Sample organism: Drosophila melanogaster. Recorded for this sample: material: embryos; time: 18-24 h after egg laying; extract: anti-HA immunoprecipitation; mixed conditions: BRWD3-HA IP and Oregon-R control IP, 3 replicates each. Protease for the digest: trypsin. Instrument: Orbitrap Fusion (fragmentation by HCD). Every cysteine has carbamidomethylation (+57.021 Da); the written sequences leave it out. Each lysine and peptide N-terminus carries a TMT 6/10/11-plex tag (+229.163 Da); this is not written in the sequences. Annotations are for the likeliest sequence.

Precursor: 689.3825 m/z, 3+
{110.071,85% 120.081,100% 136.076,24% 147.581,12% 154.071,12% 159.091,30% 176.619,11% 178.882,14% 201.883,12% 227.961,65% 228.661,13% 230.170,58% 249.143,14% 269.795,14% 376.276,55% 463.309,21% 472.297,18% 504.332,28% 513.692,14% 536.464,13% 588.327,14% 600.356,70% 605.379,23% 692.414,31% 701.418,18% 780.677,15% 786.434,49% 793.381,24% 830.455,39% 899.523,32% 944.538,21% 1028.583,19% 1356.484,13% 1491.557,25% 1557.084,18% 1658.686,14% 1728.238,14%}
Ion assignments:
- 376.276: y1 +K
- 504.332: y2 +Q
- 605.379: y3 +T
- 692.414: y4 +S
- 472.297: b2 +LE
- 600.356: b3 +Q
- 786.434: b4 +W
- 899.523: b5 +L
- 120.081: immonium F
- 159.091: immonium W
- 230.170: cleaved tag
Leading candidate: LEQWLQFAESTQK [near certain, 99%]
Monoisotopic mass: 2065.1250 Da | Mass error: +0.3 ppm | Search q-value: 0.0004 | Protein match: Muscle-specific protein 300 kDa (Msp300, M9MRD1) | Protein positions: 12011-12023 | Organism: Drosophila melanogaster | Measured neutral mass: 2065.126 Da | Order not fixed by the main ion series: L1-E2, Q6-E9